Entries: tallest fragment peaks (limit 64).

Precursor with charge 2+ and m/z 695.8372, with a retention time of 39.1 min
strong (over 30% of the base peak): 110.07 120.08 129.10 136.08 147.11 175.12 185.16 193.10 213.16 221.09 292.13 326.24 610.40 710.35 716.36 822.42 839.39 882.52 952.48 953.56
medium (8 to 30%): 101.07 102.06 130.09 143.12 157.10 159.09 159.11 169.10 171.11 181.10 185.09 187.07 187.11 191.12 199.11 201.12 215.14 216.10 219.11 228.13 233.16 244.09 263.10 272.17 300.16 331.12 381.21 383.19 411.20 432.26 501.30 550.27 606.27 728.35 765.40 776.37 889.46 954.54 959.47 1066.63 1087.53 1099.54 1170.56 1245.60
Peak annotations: 175.12 y1 +R | 710.35 y5 | 839.39 y6 +E | 952.48 y7 +I | 1099.54 y8 +F | 550.27 y8++ | 221.09 b2 +GY | 292.13 b3 +A | 193.10 a2 | 102.06 imm E | 120.08 imm F | 136.08 imm Y
Possible sequences:
#1 GYAFIEYKDER (95%)
Formula: C64H91N15O20
Calculated mass: 1389.6565 Da
Precursor error: +2.4 ppm
Bond coverage: 6 of 10
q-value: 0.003
Neutral mass: 1389.660 Da
Order not shown by the fragments: G1-Y2, Y7-E10

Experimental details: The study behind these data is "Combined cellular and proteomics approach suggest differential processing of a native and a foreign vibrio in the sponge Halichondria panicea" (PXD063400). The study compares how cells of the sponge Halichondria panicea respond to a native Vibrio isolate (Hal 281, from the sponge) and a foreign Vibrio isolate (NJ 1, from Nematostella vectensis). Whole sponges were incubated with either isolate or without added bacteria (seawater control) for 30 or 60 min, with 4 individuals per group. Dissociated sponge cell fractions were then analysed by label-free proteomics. Sample details: organism: Halichondria panicea; material: dissociated sponge cells. Digestion of the proteins employed trypsin. MS2 spectra: HCD, acquired on Q Exactive Plus.